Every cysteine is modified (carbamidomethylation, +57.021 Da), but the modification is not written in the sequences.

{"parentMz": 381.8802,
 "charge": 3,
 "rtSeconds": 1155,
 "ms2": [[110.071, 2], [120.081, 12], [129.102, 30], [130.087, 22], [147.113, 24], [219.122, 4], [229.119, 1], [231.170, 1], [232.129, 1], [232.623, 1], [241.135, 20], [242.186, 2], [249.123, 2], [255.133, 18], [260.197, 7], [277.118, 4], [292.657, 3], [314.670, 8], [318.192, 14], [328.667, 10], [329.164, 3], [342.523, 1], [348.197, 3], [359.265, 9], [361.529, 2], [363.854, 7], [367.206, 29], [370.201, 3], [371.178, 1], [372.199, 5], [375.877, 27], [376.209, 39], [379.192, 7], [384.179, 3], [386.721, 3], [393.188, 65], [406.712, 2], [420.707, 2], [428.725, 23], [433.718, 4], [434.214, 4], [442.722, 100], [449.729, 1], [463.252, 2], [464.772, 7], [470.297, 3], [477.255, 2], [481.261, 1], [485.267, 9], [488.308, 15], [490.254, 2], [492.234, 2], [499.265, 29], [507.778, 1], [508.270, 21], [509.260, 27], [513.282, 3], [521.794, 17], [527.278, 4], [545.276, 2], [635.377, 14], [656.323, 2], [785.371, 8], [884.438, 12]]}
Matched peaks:
442.722	b7²⁺
393.188	b6²⁺
376.209	parent-NH3³⁺
129.102	y1-H2O
499.265	b8²⁺
509.260	b4
375.877	parent-H2O³⁺
147.113	y1
130.087	y1-NH3
255.133	b4²⁺
521.794	y8²⁺
488.308	y4
635.377	y5
318.192	y5²⁺
120.081	F immonium
884.438	b7
328.667	b5²⁺
359.265	y3
785.371	b6
464.772	y7²⁺
260.197	y2
372.199	b3
433.718	b7-H2O²⁺
434.214	b7-NH3²⁺
277.118	internal FE
470.297	y4-H2O
348.197	y8³⁺
384.179	b6-H2O²⁺
513.282	y8-NH3²⁺
386.721	y6²⁺
490.254	b8-H2O²⁺
249.123	internal FE-CO
242.186	y2-H2O
110.071	H immonium
492.234	b4-NH3
656.323	b5
229.119	internal EV
481.261	a4
Peptide call: TNRHFEVLK
Certainty: 0.99
PTMs: none
Chemical formula: C51H82N16O14
Theoretical neutral mass: 1142.6196 Da
Bonds covered: 8 of 8
Observed mass: 1142.619 Da

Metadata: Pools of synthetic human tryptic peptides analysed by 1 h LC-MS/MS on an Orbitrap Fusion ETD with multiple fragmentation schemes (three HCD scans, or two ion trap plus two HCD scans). Sample conditions: run type: standard. How were the ions fragmented? By HCD. These are synthetic peptides, not a digest.